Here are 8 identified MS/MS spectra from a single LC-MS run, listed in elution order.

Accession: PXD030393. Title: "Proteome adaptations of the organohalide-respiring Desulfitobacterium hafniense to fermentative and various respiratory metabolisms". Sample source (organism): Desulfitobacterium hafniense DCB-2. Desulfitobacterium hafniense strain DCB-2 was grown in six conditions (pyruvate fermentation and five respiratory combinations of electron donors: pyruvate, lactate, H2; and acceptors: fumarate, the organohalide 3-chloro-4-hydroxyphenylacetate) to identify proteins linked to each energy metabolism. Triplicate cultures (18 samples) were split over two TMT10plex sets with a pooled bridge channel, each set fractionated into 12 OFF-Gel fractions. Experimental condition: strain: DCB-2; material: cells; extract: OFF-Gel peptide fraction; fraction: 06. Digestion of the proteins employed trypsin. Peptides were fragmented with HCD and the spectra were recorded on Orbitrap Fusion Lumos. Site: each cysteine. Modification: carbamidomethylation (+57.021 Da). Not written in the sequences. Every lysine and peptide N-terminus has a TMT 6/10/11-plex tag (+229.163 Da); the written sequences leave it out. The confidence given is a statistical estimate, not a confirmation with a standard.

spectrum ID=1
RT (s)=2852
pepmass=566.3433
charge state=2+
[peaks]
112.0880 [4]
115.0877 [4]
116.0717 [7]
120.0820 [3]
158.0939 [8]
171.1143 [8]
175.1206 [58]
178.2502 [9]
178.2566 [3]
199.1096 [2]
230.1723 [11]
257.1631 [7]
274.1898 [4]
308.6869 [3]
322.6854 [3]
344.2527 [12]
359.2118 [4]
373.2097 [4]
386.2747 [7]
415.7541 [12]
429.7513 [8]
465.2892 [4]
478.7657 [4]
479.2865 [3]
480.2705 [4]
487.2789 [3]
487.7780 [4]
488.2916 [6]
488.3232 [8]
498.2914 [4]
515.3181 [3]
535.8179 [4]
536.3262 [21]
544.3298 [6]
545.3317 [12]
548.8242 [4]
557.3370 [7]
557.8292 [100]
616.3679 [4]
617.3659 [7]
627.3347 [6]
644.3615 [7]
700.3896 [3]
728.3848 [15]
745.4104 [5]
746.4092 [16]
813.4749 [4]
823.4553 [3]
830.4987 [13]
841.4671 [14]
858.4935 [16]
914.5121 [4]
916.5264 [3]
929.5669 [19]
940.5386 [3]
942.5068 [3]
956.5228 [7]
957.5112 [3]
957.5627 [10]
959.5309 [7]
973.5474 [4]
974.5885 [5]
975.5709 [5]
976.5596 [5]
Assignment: REETLVR - 0.99
Calculated mass: 1130.6611 Da; Precursor error: +9.7 ppm; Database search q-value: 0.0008; Stretches of unproven order: none
Peak identities: 112.0880 is Imm-R-NH3, 158.0939 is y1-NH3, 175.1206 is y1, 230.1723 is whole tag, 257.1631 is y2-NH3, 274.1898 is y2, 373.2097 is b4++, 386.2747 is b1, 429.7513 is b5++, 479.2865 is b6++, 488.3232 is y4, 498.2914 is b2-NH3, 515.3181 is b2, 557.3370 is parent-H2O++, 557.8292 is parent-NH3++, 616.3679 is a3, 617.3659 is y5, 627.3347 is b3-NH3, 644.3615 is b3, 728.3848 is b4-NH3, 745.4104 is b4, 746.4092 is y6, 830.4987 is a5, 841.4671 is b5-NH3, 858.4935 is b5, 929.5669 is a6, 940.5386 is b6-NH3, 957.5627 is b6

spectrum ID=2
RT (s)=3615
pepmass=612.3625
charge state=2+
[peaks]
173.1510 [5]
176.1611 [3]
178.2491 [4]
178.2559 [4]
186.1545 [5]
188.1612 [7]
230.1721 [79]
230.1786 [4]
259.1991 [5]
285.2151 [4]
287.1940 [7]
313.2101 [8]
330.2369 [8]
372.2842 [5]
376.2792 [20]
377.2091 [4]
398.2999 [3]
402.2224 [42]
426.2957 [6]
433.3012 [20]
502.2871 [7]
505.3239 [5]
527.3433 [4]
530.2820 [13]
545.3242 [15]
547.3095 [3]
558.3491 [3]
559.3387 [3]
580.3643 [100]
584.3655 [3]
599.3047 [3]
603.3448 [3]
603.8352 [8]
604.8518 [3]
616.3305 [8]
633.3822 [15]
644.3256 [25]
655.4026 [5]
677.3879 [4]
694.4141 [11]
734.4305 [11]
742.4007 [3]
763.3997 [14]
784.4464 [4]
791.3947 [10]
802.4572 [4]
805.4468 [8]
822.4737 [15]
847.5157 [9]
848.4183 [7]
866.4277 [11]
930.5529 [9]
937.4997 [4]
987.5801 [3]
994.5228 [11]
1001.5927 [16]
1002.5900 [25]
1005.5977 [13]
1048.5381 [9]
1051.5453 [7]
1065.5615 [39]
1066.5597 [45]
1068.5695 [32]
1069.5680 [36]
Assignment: M[Oxidation]LTGAEK - 0.90
Calculated mass: 1222.6997 Da; Precursor error: +8.8 ppm; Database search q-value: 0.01; Stretches of unproven order: G4-A5
Peak identities: 230.1721 is whole tag, 376.2792 is y1, 377.2091 is b1, 426.2957 is b2-CH4SO, 505.3239 is y2, 527.3433 is b3-CH4SO, 558.3491 is y3-H2O, 559.3387 is y3-NH3, 580.3643 is parent-CH4SO++, 584.3655 is b4-CH4SO, 633.3822 is y4, 655.4026 is b5-CH4SO, 734.4305 is y5, 784.4464 is b6-CH4SO, 847.5157 is y6

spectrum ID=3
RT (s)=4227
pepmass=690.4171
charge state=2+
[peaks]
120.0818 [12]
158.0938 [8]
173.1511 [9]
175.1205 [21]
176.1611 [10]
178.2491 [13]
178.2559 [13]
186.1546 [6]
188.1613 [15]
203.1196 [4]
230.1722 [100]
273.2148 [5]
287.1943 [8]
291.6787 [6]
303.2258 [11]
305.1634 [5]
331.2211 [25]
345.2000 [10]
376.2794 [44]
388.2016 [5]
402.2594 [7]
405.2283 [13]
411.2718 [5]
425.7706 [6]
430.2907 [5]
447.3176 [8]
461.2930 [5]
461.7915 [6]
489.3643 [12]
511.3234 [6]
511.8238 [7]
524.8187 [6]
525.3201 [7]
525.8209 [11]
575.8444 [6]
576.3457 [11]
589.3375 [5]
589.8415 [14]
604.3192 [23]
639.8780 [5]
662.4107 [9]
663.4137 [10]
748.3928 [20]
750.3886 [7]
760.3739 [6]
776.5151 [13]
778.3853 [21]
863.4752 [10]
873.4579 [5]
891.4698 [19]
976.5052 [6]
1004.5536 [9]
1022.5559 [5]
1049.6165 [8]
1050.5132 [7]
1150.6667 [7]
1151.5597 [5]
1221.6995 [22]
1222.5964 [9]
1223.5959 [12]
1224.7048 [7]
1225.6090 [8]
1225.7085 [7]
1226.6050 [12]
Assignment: TASDSSLIK - 0.99
Calculated mass: 1378.8073 Da; Precursor error: +8.9 ppm; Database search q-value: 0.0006; Stretches of unproven order: S3-D4
Peak identities: 230.1722 is whole tag, 303.2258 is a1, 331.2211 is b1, 376.2794 is y1, 402.2594 is b2, 461.2930 is a3, 489.3643 is y2, 604.3192 is b4, 750.3886 is a6, 760.3739 is b6-H2O, 776.5151 is y5, 778.3853 is b6, 863.4752 is a7, 873.4579 is b7-H2O, 891.4698 is b7, 1004.5536 is b8, 1049.6165 is y8

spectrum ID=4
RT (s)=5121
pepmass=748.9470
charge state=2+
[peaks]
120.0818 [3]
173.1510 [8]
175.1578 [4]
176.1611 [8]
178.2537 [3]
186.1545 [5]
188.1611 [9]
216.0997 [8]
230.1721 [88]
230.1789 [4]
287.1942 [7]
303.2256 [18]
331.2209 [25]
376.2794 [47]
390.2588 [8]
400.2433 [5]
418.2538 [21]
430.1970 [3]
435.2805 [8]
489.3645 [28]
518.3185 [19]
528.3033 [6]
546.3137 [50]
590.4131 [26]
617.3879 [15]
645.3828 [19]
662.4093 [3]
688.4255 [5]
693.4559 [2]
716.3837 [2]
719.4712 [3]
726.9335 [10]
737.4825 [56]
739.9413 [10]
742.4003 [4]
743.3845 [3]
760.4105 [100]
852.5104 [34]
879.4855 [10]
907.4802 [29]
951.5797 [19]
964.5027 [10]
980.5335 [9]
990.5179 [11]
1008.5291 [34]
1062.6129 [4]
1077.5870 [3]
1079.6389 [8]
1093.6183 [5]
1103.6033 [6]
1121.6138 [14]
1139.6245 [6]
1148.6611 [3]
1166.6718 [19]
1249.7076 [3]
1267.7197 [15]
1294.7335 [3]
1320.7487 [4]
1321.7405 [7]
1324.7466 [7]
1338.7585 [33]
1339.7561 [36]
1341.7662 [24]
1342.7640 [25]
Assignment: TSQVDFTLK - 0.99
Calculated mass: 1495.8652 Da; Precursor error: +9.5 ppm; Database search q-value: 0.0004; Stretches of unproven order: none
Peak identities: 120.0818 is Imm-F, 216.0997 is int SQ, 230.1721 is whole tag, 303.2256 is a1, 331.2209 is b1, 376.2794 is y1, 390.2588 is a2, 400.2433 is b2-H2O, 418.2538 is b2, 430.1970 is int SQVD, 489.3645 is y2, 518.3185 is a3, 528.3033 is b3-H2O, 546.3137 is b3, 590.4131 is y3, 617.3879 is a4, 645.3828 is b4, 719.4712 is y4-H2O, 737.4825 is y4, 739.9413 is parent-H2O++, 742.4003 is b5-H2O, 743.3845 is b5-NH3, 760.4105 is b5, 852.5104 is y5, 879.4855 is a6, 907.4802 is b6, 951.5797 is y6, 980.5335 is a7, 990.5179 is b7-H2O, 1008.5291 is b7, 1062.6129 is y7-NH3, 1079.6389 is y7, 1093.6183 is a8, 1103.6033 is b8-H2O, 1121.6138 is b8, 1148.6611 is y8-H2O, 1166.6718 is y8

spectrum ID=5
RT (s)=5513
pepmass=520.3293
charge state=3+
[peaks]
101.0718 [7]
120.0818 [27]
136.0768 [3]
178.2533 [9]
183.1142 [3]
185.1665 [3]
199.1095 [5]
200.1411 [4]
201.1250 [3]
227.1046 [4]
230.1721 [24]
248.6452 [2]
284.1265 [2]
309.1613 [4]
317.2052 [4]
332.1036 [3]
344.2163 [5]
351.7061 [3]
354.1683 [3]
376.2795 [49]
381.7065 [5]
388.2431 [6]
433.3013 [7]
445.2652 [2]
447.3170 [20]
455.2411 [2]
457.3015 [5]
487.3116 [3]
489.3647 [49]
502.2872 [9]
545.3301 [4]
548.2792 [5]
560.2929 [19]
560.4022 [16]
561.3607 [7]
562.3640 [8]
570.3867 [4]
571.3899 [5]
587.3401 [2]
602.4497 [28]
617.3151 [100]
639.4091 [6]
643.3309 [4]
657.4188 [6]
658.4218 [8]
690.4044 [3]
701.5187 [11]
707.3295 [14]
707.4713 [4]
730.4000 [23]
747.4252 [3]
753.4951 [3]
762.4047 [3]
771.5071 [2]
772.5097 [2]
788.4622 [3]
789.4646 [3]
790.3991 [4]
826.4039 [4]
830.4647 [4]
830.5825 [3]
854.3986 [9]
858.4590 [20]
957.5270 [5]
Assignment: SANDIQVILK - 0.99
Calculated mass: 1557.9496 Da; Precursor error: +10.6 ppm; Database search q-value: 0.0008; Stretches of unproven order: none
Peak identities: 101.0718 is Imm-Q, 230.1721 is whole tag, 317.2052 is b1, 376.2795 is y1, 388.2431 is b2, 489.3647 is y2, 502.2872 is b3, 602.4497 is y3, 617.3151 is b4, 701.5187 is y4, 730.4000 is b5, 830.4647 is a6, 858.4590 is b6, 957.5270 is b7

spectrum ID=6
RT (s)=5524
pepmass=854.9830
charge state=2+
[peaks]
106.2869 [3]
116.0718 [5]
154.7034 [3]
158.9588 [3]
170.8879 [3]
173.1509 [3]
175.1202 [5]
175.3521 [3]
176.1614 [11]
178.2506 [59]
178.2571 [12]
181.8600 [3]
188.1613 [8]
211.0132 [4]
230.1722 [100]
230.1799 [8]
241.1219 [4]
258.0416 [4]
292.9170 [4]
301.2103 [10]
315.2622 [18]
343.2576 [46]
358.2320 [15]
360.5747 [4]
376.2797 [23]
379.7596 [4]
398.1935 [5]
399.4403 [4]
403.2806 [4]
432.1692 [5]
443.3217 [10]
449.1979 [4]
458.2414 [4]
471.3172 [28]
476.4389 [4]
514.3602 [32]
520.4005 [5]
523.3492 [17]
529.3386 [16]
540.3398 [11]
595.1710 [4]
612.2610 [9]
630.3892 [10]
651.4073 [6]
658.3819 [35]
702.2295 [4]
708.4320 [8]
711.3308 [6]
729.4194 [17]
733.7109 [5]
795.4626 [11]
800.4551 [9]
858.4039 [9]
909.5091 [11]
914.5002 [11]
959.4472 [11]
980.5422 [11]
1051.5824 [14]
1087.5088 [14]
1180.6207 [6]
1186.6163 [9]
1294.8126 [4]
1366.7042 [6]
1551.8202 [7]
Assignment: LWEAANSGQFK - 0.99
Calculated mass: 1707.9350 Da; Precursor error: +9.6 ppm; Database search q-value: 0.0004; Stretches of unproven order: none
Peak identities: 230.1722 is whole tag, 315.2622 is a1, 343.2576 is b1, 376.2797 is y1, 523.3492 is y2, 529.3386 is b2, 630.3892 is a3, 651.4073 is y3, 658.3819 is b3, 708.4320 is y4, 729.4194 is b4, 795.4626 is y5, 800.4551 is b5, 909.5091 is y6, 914.5002 is b6, 980.5422 is y7, 1051.5824 is y8, 1180.6207 is y9, 1186.6163 is b9, 1366.7042 is y10

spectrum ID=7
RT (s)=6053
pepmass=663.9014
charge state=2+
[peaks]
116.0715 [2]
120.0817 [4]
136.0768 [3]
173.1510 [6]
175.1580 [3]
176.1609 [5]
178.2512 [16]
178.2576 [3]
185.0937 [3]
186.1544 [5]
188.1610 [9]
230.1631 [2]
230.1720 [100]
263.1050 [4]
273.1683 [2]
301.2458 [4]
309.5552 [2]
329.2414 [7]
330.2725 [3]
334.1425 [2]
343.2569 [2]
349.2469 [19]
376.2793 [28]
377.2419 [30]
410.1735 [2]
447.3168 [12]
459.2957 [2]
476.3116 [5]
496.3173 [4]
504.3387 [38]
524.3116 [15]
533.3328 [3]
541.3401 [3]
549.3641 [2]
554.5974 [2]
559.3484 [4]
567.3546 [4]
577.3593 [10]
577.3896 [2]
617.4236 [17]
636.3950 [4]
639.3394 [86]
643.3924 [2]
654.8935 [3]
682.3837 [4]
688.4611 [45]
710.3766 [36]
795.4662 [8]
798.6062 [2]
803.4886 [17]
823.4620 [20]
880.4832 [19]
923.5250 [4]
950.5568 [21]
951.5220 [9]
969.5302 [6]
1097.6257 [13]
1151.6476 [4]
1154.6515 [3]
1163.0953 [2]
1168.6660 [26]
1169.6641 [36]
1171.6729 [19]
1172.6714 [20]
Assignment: FFDALGAK - 0.99
Calculated mass: 1325.7749 Da; Precursor error: +10.0 ppm; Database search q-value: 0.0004; Stretches of unproven order: none
Peak identities: 120.0817 is Imm-F, 230.1720 is whole tag, 263.1050 is int FD, 334.1425 is int FDA, 349.2469 is a1, 376.2793 is y1, 377.2419 is b1, 447.3168 is y2, 496.3173 is a2, 504.3387 is y3, 524.3116 is b2, 617.4236 is y4, 639.3394 is b3, 654.8935 is parent-H2O++, 682.3837 is a4, 688.4611 is y5, 710.3766 is b4, 795.4662 is a5, 803.4886 is y6, 823.4620 is b5, 880.4832 is b6, 923.5250 is a7, 950.5568 is y7, 951.5220 is b7

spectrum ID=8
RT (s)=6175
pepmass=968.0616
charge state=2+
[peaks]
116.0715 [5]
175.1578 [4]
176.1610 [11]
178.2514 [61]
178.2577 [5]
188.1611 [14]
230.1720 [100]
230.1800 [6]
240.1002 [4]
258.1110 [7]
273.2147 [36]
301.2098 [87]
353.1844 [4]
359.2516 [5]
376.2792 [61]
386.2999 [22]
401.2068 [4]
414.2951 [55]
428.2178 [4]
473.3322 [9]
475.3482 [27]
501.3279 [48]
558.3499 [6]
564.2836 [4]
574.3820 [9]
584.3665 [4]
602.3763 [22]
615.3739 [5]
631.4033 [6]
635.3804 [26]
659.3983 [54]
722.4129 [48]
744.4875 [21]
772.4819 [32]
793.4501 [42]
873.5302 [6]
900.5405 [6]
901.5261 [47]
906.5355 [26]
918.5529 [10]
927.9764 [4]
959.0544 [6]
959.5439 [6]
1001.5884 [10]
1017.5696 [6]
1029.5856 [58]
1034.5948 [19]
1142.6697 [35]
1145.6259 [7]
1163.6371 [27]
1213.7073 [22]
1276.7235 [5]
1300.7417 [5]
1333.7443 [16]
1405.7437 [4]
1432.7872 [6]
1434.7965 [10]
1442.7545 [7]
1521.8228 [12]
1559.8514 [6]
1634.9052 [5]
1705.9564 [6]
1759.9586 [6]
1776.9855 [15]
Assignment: ALSTGIEQLASCVK - 0.99
Calculated mass: 1934.0912 Da; Precursor error: +9.0 ppm; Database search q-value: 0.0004; Stretches of unproven order: none
Peak identities: 230.1720 is whole tag, 240.1002 is int EQ-H2O, 258.1110 is int EQ, 273.2147 is a1, 301.2098 is b1, 359.2516 is y1-NH3, 376.2792 is y1, 386.2999 is a2, 401.2068 is int TGIE, 414.2951 is b2, 428.2178 is int GIEQ, 473.3322 is a3, 475.3482 is y2, 501.3279 is b3, 574.3820 is a4, 584.3665 is b4-H2O, 602.3763 is b4, 631.4033 is a5, 635.3804 is y3, 659.3983 is b5, 722.4129 is y4, 744.4875 is a6, 772.4819 is b6, 793.4501 is y5, 873.5302 is a7, 901.5261 is b7, 906.5355 is y6, 959.0544 is parent-H2O++, 959.5439 is parent-NH3++, 1001.5884 is a8, 1017.5696 is y7-NH3, 1029.5856 is b8, 1034.5948 is y7, 1142.6697 is b9, 1145.6259 is y8-H2O, 1163.6371 is y8, 1213.7073 is b10, 1276.7235 is y9, 1300.7417 is b11, 1333.7443 is y10, 1434.7965 is y11, 1442.7545 is b12-H2O, 1521.8228 is y12, 1559.8514 is b13, 1634.9052 is y13